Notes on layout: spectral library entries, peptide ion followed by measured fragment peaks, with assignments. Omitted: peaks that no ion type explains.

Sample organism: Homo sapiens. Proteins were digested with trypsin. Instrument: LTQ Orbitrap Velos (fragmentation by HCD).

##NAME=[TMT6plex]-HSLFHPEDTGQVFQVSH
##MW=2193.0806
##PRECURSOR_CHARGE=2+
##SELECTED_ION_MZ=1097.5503
x=1478.720 y=7 b11
x=1192.594 y=8 b8
x=851.472 y=92 b5
x=823.478 y=55 a5
x=739.865 y=27 b11²⁺
x=714.414 y=100 b4
x=686.419 y=31 a4
x=675.835 y=14 b10²⁺
x=666.830 y=10 b10-H2O²⁺
x=638.320 y=6 b9-H2O²⁺
x=628.257 y=27 int(PEDTGQ)
x=596.801 y=23 b8²⁺
x=567.345 y=67 b3
x=549.335 y=16 b3-H2O
x=539.351 y=20 a3
x=500.199 y=12 int(PEDTG)
x=485.251 y=6 int(SLFH)
x=454.261 y=57 b2
x=453.210 y=8 y4-NH3
x=443.177 y=14 int(PEDT)
x=436.251 y=6 b2-H2O
x=426.266 y=12 a2
x=402.163 y=6 int(DTGQ)
x=375.203 y=7 int(QVF)
x=367.229 y=36 b1
x=342.177 y=12 y3
x=342.130 y=30 int(PED)
x=339.234 y=16 a1
x=287.135 y=6 int(TGQ)
x=276.134 y=15 int(FQ)
x=243.109 y=62 y2
x=235.119 y=9 int(HP)
x=230.170 y=46 tag ion
x=228.134 y=6 int(QV)
x=227.103 y=13 int(PE)
x=225.098 y=34 y2-H2O
x=200.139 y=7 int(QV-CO)
x=199.108 y=7 int(PE-CO)
x=186.087 y=6 int(GQ)
x=156.077 y=89 y1
x=120.081 y=19 immonium F
x=110.071 y=91 immonium H
x=101.071 y=10 immonium Q
Confidence: almost certain

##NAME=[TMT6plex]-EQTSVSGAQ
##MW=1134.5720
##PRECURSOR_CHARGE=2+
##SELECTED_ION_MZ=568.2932
x=989.510 y=4 b8
x=961.515 y=5 a8
x=918.473 y=15 b7
x=900.461 y=7 b7-H2O
x=861.451 y=22 b6
x=843.442 y=7 b6-H2O
x=833.455 y=6 a6
x=774.419 y=22 b5
x=756.409 y=7 b5-H2O
x=746.424 y=20 a5
x=675.351 y=89 b4
x=657.340 y=39 b4-H2O
x=647.356 y=26 a4
x=588.319 y=47 b3
x=570.308 y=14 b3-H2O
x=560.324 y=15 a3
x=487.271 y=39 b2
x=459.277 y=9 a2
x=359.213 y=30 b1
x=331.218 y=13 a1
x=230.170 y=21 tag ion
x=218.114 y=16 y2
x=216.098 y=5 int(SGA)
x=201.087 y=9 y2-NH3
x=147.077 y=100 y1
x=145.061 y=8 int(SG)
x=102.055 y=4 immonium E
x=101.071 y=17 immonium Q
Confidence: almost certain

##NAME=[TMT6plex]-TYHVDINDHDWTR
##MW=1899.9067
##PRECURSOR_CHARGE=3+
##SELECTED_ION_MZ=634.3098
x=1171.512 y=6 y9
x=1056.486 y=4 y8
x=943.401 y=8 y7
x=926.374 y=2 y7-NH3
x=845.435 y=10 b5
x=829.359 y=6 y6
x=730.408 y=3 b4
x=714.332 y=29 y5
x=697.305 y=3 y5-NH3
x=631.340 y=38 b3
x=603.345 y=22 a3
x=577.273 y=15 y4
x=560.247 y=3 y4-NH3
x=494.282 y=98 b2
x=482.163 y=9 int(NDHD)
x=476.271 y=8 b2-H2O
x=466.286 y=26 a2
x=462.246 y=39 y3
x=445.219 y=3 y3-NH3
x=439.172 y=3 int(HDW)
x=423.221 y=31 b5²⁺
x=368.120 y=8 int(DHD)
x=367.136 y=3 int(NDH)
x=365.708 y=3 b4²⁺
x=357.670 y=5 y5²⁺
x=352.161 y=4 int(HVD)
x=331.218 y=42 b1
x=316.174 y=30 b3²⁺
x=303.223 y=9 a1
x=301.130 y=5 int(YH)
x=276.167 y=7 y2
x=273.135 y=3 int(YH-CO)
x=259.140 y=7 y2-NH3
x=253.093 y=18 int(DH)
x=237.135 y=3 int(HV)
x=230.170 y=18 tag ion
x=225.098 y=4 int(DH-CO)
x=209.140 y=4 int(HV-CO)
x=175.119 y=22 y1
x=159.092 y=4 immonium W
x=158.092 y=4 y1-NH3
x=136.076 y=7 immonium Y
x=112.087 y=3 immonium R-NH3
x=110.071 y=100 immonium H
Confidence: almost certain